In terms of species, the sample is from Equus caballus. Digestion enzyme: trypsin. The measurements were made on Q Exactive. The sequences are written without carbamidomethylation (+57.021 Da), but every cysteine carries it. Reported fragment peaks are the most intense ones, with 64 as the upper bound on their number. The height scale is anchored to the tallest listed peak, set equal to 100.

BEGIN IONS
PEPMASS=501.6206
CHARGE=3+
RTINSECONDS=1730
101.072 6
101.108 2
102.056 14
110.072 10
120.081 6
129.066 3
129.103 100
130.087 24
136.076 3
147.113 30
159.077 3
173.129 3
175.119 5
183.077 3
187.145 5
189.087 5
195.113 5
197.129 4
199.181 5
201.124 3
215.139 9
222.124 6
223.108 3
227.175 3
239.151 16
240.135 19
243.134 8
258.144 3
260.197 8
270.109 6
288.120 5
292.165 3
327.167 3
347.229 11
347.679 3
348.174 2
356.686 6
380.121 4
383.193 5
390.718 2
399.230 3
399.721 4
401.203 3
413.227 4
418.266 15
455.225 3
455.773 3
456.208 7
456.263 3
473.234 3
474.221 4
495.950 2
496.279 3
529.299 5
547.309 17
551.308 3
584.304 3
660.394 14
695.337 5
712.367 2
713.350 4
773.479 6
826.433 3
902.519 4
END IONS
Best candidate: QKSEKELLEASLK, very strong, 99%
PTMs: none | Chemical formula: C65H115N17O23 | Precursor mass error: +3.2 ppm | Explained intensity: 80% | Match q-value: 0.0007 | Protein match: Carboxylic ester hydrolase (LOC100050685, A0A9L0SFT5) | Location: 288-300 | Organism: Equus caballus | Neutral mass: 1501.840 Da | Order not fixed by the main ion series: Q1-E4
Identified fragments: 101.072 (a1), 101.108 (Imm-K), 102.056 (Imm-E), 129.103 (y1-H2O), 130.087 (y1-NH3), 147.113 (y1), 159.077 (internal-AS), 199.181 (internal-LL-CO), 201.124 (y4-NH3++), 215.139 (internal-EL-CO), 227.175 (internal-LL), 239.151 (b2-H2O), 240.135 (b2-NH3), 243.134 (internal-EL), 258.144 (internal-EK), 260.197 (y2), 270.109 (internal-EAS-H2O), 288.120 (internal-EAS), 292.165 (b5-H2O++), 327.167 (b3-NH3), 347.229 (y3), 356.686 (b6-H2O++), 401.203 (internal-LEAS), 413.227 (b7-H2O++), 418.266 (y4), 455.225 (b4-H2O), 456.208 (b4-NH3), 473.234 (b4), 474.221 (internal-SEKE), 495.950 (precursor-NH3+++), 496.279 (precursor-NH3+++ iso1), 529.299 (y5-H2O), 547.309 (y5), 584.304 (b5-NH3), 660.394 (y6), 712.367 (b6-H2O), 713.350 (b6-NH3), 773.479 (y7), 826.433 (b7-NH3), 902.519 (y8)